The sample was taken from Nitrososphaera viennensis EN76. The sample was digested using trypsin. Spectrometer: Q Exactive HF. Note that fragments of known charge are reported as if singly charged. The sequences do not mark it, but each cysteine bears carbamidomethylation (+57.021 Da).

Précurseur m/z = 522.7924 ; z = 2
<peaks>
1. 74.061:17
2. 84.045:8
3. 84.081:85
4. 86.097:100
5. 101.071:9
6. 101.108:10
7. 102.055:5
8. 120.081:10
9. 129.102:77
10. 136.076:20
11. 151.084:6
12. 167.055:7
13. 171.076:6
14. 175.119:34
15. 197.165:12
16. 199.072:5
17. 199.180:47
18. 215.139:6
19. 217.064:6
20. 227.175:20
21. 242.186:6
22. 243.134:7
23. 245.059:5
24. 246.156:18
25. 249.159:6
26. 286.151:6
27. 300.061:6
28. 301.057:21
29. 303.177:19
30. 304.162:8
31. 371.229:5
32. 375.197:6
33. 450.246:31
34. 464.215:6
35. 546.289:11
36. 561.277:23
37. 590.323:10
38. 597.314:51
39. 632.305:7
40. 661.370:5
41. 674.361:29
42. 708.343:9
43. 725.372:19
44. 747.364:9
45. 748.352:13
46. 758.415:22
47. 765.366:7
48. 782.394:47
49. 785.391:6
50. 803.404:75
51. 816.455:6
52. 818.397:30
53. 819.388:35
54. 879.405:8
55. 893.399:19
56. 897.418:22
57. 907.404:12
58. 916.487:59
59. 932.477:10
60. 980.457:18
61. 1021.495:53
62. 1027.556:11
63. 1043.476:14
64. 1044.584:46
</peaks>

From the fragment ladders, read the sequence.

The precursor m/z of 522.7924 at charge 2+ translates to a neutral mass of 1043.570 Da.

y series, read from the C-terminus, starting from water plus a proton (19.018):
y1 175.119: +156.101 = R
y2 246.156: +71.037 = A
y3 375.197: +129.041 = E
y4 561.277: +186.080 = W
y5 674.361: +113.084 = L/I
y6 803.404: +129.043 = E
y7 916.487: +113.083 = L/I
Difference between MH+ and the last y ion: 128.09 = K

The b series is read from the N-terminus and starts from a proton (1.007):
b2 242.186: +241.179 = a gap that could be K + L/I
b3 371.229: +129.043 = E

Sequence matched: KLELWEAR (theoretical mass 1043.576 Da). The mass differences alone cannot distinguish L from I.

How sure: probable
Fragment assignments: 175.119 y1, 246.156 y2, 375.197 y3, 561.277 y4, 674.361 y5, 803.404 y6, 916.487 y7, 242.186 b2, 371.229 b3, 785.391 y6-H2O, 101.108 a1, 1044.584 prec, 84.045 immonium E-H2O, 84.081 immonium K-NH3, 86.097 immonium L/I, 102.055 immonium E